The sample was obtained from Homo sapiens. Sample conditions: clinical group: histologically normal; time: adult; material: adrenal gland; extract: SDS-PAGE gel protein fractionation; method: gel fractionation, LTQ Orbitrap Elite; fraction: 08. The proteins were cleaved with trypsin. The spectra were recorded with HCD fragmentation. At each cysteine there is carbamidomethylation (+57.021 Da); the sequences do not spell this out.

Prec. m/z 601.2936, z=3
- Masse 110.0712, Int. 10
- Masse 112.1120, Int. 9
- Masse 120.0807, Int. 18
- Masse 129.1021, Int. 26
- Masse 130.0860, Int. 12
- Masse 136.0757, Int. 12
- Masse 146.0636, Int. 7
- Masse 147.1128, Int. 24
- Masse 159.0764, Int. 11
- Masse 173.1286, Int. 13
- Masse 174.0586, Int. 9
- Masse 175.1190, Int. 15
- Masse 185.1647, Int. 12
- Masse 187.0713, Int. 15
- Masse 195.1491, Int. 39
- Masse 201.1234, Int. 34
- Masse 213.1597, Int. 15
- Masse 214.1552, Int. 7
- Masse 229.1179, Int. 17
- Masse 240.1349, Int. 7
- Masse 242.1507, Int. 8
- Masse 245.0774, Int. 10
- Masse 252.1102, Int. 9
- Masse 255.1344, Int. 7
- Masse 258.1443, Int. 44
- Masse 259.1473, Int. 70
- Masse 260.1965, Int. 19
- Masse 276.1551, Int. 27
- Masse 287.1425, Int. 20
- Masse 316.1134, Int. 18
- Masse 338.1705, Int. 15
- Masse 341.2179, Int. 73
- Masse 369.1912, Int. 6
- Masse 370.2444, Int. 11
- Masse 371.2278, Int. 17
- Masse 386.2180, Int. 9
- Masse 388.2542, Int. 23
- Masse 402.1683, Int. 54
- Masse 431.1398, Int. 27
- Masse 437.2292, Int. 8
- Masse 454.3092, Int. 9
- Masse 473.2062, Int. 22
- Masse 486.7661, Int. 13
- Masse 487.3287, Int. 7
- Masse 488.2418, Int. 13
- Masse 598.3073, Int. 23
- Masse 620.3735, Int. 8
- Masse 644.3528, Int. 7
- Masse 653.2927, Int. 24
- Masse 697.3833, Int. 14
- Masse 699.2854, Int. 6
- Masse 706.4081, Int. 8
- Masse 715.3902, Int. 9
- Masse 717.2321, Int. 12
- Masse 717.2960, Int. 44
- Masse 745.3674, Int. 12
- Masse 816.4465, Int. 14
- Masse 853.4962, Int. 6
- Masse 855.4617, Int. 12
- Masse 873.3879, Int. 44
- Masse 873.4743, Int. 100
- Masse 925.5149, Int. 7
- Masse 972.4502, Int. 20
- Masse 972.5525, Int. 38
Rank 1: [+42.0106]-MLDAEDIVGTARPDEK
Estimated confidence: near certain, 99%
Modified residues: acetylation on the N-terminus
Precursor error: +1.4 ppm
Explained intensity: 32%
Backbone bonds with an ion: 7 of 15
Protein: Alpha-actinin-1 (ACTN1, P12814)
Measured neutral mass: 1800.859 Da
Residues the ladder does not order: E5-V8, G9-D14
Identified fragments: 259.1473: a_2, 402.1683: b_3, 258.1443: y_2-H2O, 276.1551: y_2, 431.1398: DAED internal, 129.1021: y_1-H2O, 147.1128: y_1, 473.2062: b_4, 287.1425: b_2, 316.1134: DAE internal, 371.2278: IVGT internal, 130.0860: y_1-NH3, 174.0586: b_1, 386.2180: GTAR internal, 437.2292: y_8 2+, 146.0636: a_1, 369.1912: RPD internal